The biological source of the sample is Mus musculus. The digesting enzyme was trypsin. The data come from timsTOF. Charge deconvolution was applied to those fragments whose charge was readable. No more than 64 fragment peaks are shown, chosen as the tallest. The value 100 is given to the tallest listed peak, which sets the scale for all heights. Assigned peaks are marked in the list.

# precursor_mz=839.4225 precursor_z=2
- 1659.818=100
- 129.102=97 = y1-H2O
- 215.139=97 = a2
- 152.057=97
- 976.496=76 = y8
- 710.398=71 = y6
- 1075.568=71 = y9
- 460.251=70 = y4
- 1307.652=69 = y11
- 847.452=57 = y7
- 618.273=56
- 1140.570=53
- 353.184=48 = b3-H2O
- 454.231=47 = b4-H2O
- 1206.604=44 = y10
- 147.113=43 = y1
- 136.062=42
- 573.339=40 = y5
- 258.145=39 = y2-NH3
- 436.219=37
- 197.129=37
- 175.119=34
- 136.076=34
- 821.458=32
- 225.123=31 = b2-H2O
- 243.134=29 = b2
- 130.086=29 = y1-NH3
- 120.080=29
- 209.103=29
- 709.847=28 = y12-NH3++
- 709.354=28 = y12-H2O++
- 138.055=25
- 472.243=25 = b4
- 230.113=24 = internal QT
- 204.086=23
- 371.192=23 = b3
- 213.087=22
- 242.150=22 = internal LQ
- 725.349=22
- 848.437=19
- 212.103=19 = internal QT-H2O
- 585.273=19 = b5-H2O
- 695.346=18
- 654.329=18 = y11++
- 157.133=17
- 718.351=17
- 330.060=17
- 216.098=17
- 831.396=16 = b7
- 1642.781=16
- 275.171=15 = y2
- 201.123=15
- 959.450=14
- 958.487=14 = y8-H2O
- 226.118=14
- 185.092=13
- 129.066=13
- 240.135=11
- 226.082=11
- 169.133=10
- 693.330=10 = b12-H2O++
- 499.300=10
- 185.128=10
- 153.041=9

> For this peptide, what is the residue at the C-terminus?
K, that is, lysine.

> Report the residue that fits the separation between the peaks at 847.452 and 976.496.
The residue mass of glutamate (E) is 129.043, which matches the gap of 129.044.

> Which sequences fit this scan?
ELQTMVEHHLGQQK (confidence 99%)

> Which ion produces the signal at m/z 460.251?
The peak at m/z 460.251 is y4: the last 4 residues (GQQK), charge 1+.

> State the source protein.
Protein phosphatase 1 regulatory subunit 1A (Ppp1r1a, Q9ERT9), residues 83 to 96.